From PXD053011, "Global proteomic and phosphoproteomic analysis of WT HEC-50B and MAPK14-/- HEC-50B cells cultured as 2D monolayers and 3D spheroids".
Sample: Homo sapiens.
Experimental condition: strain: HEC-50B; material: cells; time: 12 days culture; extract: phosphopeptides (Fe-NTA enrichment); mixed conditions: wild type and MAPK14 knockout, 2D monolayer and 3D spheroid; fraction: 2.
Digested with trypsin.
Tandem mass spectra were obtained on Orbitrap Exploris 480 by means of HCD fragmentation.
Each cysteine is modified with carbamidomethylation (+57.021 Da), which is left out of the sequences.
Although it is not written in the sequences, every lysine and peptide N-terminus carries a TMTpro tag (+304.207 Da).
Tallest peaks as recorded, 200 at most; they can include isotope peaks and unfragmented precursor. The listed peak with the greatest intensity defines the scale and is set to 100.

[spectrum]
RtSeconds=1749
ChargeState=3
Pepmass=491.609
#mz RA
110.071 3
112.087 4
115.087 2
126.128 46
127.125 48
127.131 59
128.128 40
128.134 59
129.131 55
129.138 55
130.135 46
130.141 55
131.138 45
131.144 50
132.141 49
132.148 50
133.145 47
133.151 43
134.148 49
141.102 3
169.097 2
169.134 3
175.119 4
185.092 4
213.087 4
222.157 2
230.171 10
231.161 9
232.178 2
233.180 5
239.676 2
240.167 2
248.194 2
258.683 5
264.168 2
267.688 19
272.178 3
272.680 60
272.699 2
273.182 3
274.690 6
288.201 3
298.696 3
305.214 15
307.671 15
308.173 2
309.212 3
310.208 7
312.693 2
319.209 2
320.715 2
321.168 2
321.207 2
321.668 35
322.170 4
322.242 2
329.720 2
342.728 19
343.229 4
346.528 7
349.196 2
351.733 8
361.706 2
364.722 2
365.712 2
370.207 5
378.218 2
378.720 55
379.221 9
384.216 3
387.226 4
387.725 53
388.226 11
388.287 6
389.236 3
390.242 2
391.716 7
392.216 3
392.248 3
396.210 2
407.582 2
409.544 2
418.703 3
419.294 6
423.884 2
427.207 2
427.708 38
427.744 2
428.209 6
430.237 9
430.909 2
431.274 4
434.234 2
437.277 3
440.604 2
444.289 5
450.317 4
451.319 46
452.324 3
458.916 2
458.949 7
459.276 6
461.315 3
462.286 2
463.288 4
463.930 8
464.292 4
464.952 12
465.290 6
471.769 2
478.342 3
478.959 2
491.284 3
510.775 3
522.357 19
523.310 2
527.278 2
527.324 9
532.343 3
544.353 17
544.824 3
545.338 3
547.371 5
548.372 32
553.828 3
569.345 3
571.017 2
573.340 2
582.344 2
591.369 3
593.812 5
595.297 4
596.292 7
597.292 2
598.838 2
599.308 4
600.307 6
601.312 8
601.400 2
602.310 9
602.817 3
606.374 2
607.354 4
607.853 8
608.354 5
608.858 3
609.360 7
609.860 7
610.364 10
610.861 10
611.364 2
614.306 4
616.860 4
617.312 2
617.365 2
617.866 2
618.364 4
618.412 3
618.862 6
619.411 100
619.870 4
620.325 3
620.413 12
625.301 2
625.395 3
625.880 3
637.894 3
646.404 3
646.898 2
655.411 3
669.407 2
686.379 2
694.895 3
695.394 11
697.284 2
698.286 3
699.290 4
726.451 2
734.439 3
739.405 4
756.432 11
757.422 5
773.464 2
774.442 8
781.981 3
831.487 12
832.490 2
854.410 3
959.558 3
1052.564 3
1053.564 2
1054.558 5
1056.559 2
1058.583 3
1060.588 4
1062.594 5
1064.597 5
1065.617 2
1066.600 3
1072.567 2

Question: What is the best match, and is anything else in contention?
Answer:
1. RT(ph)PDPAK [high]

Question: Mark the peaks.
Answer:
  619.411 y3
  272.680 b2-98(2+)
  128.134 reporter ion
  127.131 reporter ion
  130.141 reporter ion
  129.131 reporter ion
  378.720 b4-98(2+)
  129.138 reporter ion
  131.144 reporter ion
  132.148 reporter ion
  132.141 reporter ion
  134.148 reporter ion
  127.125 reporter ion
  133.145 reporter ion
  126.128 reporter ion
  130.135 reporter ion
  451.319 y1
  131.138 reporter ion
  133.151 reporter ion
  128.128 reporter ion
  427.708 b4(2+)
  321.668 b2(2+)
  522.357 y2
  544.353 b2-98
  305.214 tag ion
  831.487 y5
  620.413 y3+i
  756.432 b4-98
  231.161 b1(2+)
  379.221 b4-98(2+)+i
  310.208 y3(2+)
  458.949 prec-98(3+)
  428.209 b4(2+)+i
  322.170 b2(2+)+i
  112.087 imm R-17
  185.092 int. PD-28
  213.087 int. PD
  461.315 b1
  734.439 y4
  273.182 b2-98(2+)+i
  141.102 int. PA-28
  418.703 b4-18(2+)
  452.324 y1+i
  854.410 b4
  169.097 int. PA
  321.207 b3-98(2+)
  832.490 y5+i
  601.400 y3-18
  625.301 b2-17

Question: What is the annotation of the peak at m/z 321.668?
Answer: What appears at m/z 321.668 is b2(2+), namely the first 2 residues (RT), charge 2+.

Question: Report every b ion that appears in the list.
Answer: b1, b2 and b4.

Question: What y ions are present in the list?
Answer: y1, y2, y3, y4 and y5.